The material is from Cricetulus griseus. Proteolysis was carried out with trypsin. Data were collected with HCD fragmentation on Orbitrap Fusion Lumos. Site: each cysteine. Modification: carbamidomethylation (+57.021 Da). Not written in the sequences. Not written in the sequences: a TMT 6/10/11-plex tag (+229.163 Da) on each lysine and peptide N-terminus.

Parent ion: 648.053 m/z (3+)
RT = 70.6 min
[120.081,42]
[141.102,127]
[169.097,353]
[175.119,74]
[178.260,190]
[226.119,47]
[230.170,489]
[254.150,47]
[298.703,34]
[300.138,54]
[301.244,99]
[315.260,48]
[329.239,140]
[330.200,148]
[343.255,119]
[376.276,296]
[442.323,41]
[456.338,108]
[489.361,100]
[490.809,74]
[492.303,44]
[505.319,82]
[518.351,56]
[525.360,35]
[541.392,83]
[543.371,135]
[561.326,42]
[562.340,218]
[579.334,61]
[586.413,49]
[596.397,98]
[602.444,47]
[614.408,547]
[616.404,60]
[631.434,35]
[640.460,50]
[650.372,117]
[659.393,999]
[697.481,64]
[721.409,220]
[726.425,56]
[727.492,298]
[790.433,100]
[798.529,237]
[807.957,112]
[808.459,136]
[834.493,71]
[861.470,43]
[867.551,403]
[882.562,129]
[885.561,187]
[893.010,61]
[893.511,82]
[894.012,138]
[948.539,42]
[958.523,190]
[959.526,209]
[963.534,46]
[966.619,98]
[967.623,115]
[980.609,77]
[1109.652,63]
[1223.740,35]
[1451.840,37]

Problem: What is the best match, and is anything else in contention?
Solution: LISALASVPAMPGEK (prob. 99%)

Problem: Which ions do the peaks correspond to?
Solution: 141.10 internal-PA-CO, 169.10 internal-PA, 230.17 cleaved tag, 300.14 internal-PAM, 315.26 a1, 330.20 y4²⁺, 343.26 b1, 376.28 y1, 456.34 b2, 505.32 y2, 525.36 b3-H2O, 543.37 b3, 562.34 y3, 586.41 a4, 596.40 b4-H2O, 614.41 b4, 659.39 y4, 727.49 b5, 790.43 y5, 798.53 b6, 861.47 y6, 867.55 b7-H2O, 885.56 b7, 958.52 y7, 959.53 y7+i, 966.62 b8-H2O, 967.62 b8-H2O+i
Probable co-eluting peptide: VYSAALESFLTKR/3 at m/z 648.38, with 175.12 y1, 492.30 b2, 579.33 b3, 650.37 b4, 721.41 b5, 834.49 b6, 963.53 b7, 980.61 y6, 1109.65 y7, 1451.84 y11